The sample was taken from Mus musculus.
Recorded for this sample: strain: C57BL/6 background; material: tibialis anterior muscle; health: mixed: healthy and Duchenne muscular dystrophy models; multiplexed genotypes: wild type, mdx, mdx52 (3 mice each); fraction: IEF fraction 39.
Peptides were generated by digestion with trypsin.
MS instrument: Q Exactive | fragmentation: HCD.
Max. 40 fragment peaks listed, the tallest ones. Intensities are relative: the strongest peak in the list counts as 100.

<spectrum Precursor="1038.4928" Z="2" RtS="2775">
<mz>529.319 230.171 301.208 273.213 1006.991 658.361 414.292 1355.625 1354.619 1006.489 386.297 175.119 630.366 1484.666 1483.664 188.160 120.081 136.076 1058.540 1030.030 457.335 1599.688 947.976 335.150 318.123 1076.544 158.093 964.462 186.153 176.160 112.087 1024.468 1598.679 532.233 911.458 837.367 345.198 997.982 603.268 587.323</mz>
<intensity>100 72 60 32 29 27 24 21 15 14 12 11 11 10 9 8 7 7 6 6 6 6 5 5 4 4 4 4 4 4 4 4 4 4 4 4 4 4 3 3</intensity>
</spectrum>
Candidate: (tmt)-AIDEPSFSVAYANM(ox)C(cam)R, 0.90
Modifications: a TMT 6/10/11-plex tag on the N-terminus, oxidation on M14 and carbamidomethylation on C15
Theoretical neutral mass: 2074.9655 Da
Share of listed intensity explained: 88%
Bond coverage: 7 of 15
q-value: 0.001
Protein: Eukaryotic translation initiation factor 4 gamma 3 (Eif4g3, Q80XI3)
Residues: 794-809
Order not fixed by the main ion series: P5-S8, V9-M14
Assignments:
* 175.119 = y1 +R
* 335.150 = y2 +C(cam)
* 301.208 = b1 +(tmt)-A
* 414.292 = b2 +I
* 529.319 = b3 +D
* 658.361 = b4 +E
* 1076.544 = b8
* 158.093 = y1-NH3
* 318.123 = y2-NH3
* 532.233 = y4-CH4SO
* 603.268 = y5-CH4SO
* 837.367 = y7-CH4SO
* 1354.619 = y12-CH4SO
* 1483.664 = y13-CH4SO
* 1058.540 = b8-H2O
* 273.213 = a1
* 386.297 = a2
* 630.366 = a4
* 1006.489 = parent-CH4SO++
* 112.087 = R-NH3 immonium
* 120.081 = F immonium
* 136.076 = Y immonium
* 230.171 = intact tag
* 1006.991 = parent-CH4SO++ 13C
* 1355.625 = y12-CH4SO 13C
* 1484.666 = y13-CH4SO 13C